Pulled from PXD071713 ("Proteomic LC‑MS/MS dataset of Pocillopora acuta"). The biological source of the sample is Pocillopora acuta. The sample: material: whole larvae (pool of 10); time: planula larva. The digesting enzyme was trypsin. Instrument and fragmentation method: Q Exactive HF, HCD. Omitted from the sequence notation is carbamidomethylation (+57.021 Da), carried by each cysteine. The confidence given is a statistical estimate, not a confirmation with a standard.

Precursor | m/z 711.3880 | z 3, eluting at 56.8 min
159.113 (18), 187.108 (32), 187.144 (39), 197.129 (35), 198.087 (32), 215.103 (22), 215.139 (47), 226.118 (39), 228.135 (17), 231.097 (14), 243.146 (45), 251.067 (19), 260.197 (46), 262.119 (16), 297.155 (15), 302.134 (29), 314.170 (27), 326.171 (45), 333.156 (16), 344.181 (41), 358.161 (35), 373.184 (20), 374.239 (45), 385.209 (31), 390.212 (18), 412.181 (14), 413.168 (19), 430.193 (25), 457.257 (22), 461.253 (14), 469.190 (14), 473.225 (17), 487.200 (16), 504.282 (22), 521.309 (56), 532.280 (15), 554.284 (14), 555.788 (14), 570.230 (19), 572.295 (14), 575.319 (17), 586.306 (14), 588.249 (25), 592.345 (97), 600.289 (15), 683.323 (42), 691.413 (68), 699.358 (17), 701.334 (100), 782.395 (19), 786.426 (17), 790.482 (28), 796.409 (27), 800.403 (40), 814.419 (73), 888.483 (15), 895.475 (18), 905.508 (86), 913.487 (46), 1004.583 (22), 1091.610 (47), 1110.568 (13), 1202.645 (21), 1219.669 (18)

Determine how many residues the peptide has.
Its length is 19 residues.

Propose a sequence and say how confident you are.
ITEIEDLVQSVDVVAFNKL, probability 99%

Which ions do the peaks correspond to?
260.197: y2
374.239: y3
521.309: y4
592.345: y5
691.413: y6
790.482: y7
905.508: y8
1004.583: y9
1091.610: y10
1219.669: y11
215.139: b2
344.181: b3
586.306: b5
701.334: b6
814.419: b7
913.487: b8
504.282: y4-NH3
575.319: y5-NH3
888.483: y8-NH3
1202.645: y11-NH3
197.129: b2-H2O
326.171: b3-H2O
683.323: b6-H2O
796.409: b7-H2O
895.475: b8-H2O
1110.568: b10-H2O
187.144: a2
786.426: a7
159.113: internal SV-CO
187.108: internal SV
215.103: internal VD
228.135: internal VQ
231.097: internal TE
243.146: internal NK
262.119: internal FN
302.134: internal SVD
314.170: internal VDV
333.156: internal AFN
358.161: internal IED
385.209: internal DVVA
390.212: internal FNK
430.193: internal QSVD
461.253: internal AFNK
473.225: internal TEIE
487.200: internal EIED

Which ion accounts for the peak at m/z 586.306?
That peak, m/z 586.306, is b5: the first 5 residues (ITEIE), charge 1+.

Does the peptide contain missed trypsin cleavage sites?
Yes: after K18 (1 in all).

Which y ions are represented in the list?
y2, y3, y4, y5, y6, y7, y8, y9, y10 and y11.

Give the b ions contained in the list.
b2, b3, b5, b6, b7 and b8.